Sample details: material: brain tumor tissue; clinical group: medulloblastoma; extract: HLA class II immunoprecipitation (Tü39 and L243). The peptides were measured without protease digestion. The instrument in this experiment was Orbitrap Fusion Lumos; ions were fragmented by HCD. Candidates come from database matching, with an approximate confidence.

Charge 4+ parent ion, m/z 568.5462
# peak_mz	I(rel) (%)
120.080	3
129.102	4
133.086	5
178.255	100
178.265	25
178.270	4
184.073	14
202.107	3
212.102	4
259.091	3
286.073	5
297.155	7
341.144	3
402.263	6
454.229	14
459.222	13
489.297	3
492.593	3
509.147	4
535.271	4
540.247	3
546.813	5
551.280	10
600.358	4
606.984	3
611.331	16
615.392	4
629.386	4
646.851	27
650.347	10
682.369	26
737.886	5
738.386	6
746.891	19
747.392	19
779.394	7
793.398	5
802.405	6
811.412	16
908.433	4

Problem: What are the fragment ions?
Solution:
646.851  y11^2+
682.369  y12^2+
747.392  y13^2+ isotope
746.891  y13^2+
611.331  y10^2+
811.412  y14^2+
454.229  b4
551.280  b5
650.347  b6
779.394  b7
802.405  y14-H2O^2+
738.386  y13-H2O^2+ isotope
546.813  y9^2+
737.886  y13-H2O^2+
212.102  b2
908.433  b8
615.392  y5
341.144  b3
489.297  y8^2+
259.091  EE internal

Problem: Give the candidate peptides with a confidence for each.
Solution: NPELPVEEAAEDYAKKLRQA (high)